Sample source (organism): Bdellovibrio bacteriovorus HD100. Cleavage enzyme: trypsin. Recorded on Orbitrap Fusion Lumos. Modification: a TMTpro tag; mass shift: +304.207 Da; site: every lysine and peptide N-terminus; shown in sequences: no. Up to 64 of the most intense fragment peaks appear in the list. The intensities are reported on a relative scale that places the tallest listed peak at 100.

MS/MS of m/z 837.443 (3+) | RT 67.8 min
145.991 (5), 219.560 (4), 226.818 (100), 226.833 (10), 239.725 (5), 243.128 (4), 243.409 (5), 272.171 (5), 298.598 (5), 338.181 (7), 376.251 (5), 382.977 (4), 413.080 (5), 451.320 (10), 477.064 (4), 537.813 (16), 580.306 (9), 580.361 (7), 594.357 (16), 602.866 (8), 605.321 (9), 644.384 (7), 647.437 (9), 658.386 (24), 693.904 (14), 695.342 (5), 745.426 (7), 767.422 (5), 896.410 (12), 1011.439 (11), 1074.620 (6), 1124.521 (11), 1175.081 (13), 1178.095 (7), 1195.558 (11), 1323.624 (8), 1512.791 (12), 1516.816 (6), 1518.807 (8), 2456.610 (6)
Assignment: RIEAVSNLQALDSNDIEYR (prob. 99%)
PTMs: only the fixed ones; Calculated monoisotopic mass: 2509.3097 Da; Intensity explained: 36%; Bond coverage: 9 of 18; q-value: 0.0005; From protein: Hypothetical abductin-like protein (Bd0416, Q6MQP4); Position in protein: 37-55; Organism: Bdellovibrio bacteriovorus; Observed mass: 2509.307 Da; Stretches of unproven order: R1-N7, S13-N14, I16-E17, Y18-R19
Fragment ions: 338.18 y2 | 580.31 y4 | 695.34 y5 | 896.41 y7 | 1011.44 y8 | 1124.52 y9 | 1195.56 y10 | 1323.62 y11 | 1074.62 b7 | 537.81 b7(2+) | 594.36 b8(2+) | 658.39 b9(2+) | 693.90 b10(2+)